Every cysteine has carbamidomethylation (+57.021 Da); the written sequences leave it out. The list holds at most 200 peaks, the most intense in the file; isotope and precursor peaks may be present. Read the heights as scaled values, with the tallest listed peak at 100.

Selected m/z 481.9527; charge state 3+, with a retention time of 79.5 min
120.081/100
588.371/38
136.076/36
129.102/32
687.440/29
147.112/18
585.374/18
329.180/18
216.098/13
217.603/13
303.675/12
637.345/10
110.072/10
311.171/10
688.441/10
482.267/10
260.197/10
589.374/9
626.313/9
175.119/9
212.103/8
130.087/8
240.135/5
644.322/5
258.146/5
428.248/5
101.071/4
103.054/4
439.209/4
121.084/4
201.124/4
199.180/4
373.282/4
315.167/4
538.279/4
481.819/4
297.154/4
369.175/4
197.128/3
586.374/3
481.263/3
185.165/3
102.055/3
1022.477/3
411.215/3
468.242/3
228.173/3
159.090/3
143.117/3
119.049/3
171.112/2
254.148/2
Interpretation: EKEVSALVSQLLK - 0.99
Calculated mass: 1442.8344 Da; Share of listed intensity explained: 44%; Organism: Streptococcus mutans; Neutral mass: 1442.836 Da; Stretches of unproven order: E1-K2, E3-A6, S9-Q10
Fragment ions:
101.071 → immonium Q
102.055 → a1
129.102 → y1-H2O
130.087 → y1-NH3
147.112 → y1
240.135 → b2-H2O
258.146 → b2
260.197 → y2
297.154 → internal VSQ-H2O
311.171 → internal SQL-H2O
315.167 → internal VSQ
329.180 → internal SQL
369.175 → b3-H2O
373.282 → y3
428.248 → internal LVSQ
468.242 → b4-H2O
588.371 → y5
589.374 → y5 iso1
626.313 → b6-H2O
644.322 → b6
687.440 → y6
688.441 → y6 iso1
Likely also present: VPGFHVVKPEGAFYFFPNVKK (5+, m/z 482.26): b2 197.128, b3 254.148, b5 538.279, y5 585.374, b6 637.345

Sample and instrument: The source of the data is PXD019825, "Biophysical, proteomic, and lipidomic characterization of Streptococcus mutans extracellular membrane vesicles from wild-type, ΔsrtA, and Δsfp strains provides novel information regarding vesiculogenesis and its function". The origin of the sample is Streptococcus mutans serotype C. Conditions of this sample: material: cytoplasmic membrane; medium: Terleckyj defined medium; genotype: wild type. The peptides come from proteins digested with trypsin. The data come from Q Exactive HF.